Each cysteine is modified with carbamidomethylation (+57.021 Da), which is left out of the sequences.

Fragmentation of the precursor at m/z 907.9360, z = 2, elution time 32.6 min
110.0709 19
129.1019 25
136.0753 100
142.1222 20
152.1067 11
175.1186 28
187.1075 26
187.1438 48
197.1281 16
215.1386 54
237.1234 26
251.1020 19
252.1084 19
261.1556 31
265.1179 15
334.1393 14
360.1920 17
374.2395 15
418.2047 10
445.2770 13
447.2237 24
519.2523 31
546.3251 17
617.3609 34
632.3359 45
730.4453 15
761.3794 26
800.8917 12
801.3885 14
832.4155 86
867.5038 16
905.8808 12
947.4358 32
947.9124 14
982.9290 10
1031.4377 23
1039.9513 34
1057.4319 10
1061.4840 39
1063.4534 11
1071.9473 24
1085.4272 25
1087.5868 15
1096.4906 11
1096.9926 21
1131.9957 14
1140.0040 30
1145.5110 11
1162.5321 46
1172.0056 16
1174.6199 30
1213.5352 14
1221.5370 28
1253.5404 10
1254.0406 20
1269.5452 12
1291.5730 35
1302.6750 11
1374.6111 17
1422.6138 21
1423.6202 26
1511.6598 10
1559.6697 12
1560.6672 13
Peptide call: DVN[-17.0265]GGSGASGYHIATALNK (prob. 70%); else none of these (prob. 30%)
Observed mass: 1813.857 Da
Annotation:
  110.0709 immonium H
  129.1019 y1-H2O
  136.0753 immonium Y
  187.1075 a2
  261.1556 y2
  374.2395 y3
  445.2770 y4
  546.3251 y5
  617.3609 y6
  730.4453 y7
  800.8917 y17^2+
  801.3885 y17^2+ iso1
  867.5038 y8
  1057.4319 a12
  1085.4272 b12
  1087.5868 y10
  1174.6199 y11
  1269.5452 b14
  1302.6750 y13
  1423.6202 b16-H2O

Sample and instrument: Organism(s): Prevotella intermedia ATCC 25611 = DSM 20706. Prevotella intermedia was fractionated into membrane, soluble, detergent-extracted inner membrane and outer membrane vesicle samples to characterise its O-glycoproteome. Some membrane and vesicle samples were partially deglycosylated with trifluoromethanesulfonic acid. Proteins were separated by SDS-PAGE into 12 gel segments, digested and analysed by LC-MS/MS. Experimental condition: strain: ATCC 25611. enzyme=trypsin. Instrument | Orbitrap Fusion Lumos.